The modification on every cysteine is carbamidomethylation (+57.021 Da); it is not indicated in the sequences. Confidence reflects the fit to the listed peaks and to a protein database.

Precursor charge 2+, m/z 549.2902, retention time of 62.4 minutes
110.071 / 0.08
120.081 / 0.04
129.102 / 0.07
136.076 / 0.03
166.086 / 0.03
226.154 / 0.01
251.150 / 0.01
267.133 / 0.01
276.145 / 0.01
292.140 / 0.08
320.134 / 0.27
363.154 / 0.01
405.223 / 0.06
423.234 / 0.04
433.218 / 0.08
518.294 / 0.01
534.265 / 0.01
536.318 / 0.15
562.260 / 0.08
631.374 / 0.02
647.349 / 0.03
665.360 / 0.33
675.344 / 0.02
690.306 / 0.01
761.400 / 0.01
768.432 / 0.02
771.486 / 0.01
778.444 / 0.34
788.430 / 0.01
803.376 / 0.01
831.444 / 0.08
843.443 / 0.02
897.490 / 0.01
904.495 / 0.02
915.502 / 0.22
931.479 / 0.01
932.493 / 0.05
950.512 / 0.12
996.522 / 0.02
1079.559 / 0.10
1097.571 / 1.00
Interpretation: (-17.03)-QAHLELRTF
Conf.: firm
Chemical formula: C50H76N14O14; Calculated monoisotopic mass: 1096.5665 Da; Mass error: -0.6 ppm; Share of listed intensity explained: 86%; Source protein: Cell division cycle 5-like protein (CDC5L, Q99459); Location: 744-752; Neutral mass: 1096.566 Da; Stretches of unproven order: Q1-A2
Peak annotations:
| m/z | ion |
|---|---|
| 110.071 | imm(H) |
| 120.081 | imm(F) |
| 166.086 | y1 |
| 251.150 | int HL |
| 267.133 | y2 |
| 292.140 | a3 |
| 320.134 | b3 |
| 405.223 | y3-H2O |
| 423.234 | y3 |
| 433.218 | b4 |
| 534.265 | a5 |
| 536.318 | y4 |
| 562.260 | b5 |
| 647.349 | y5-H2O |
| 665.360 | y5 |
| 675.344 | b6 |
| 778.444 | y6 |
| 831.444 | b7 |
| 897.490 | y7-H2O |
| 904.495 | a8 |
| 915.502 | y7 |
| 932.493 | b8 |
| 1097.571 | precursor |

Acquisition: Sample details: organism: Homo sapiens infected with Mycobacterium bovis BCG; strain: THP-1; material: macrophage-like cells (PMA-differentiated); treatment: infection with BCG-GFP; extract: HLA class I-bound peptides (W6/32 immunoprecipitation); fraction: pooled even HPLC fractions. No protease digestion was performed before the peptides were measured. Instrument of acquisition: Orbitrap Fusion Lumos.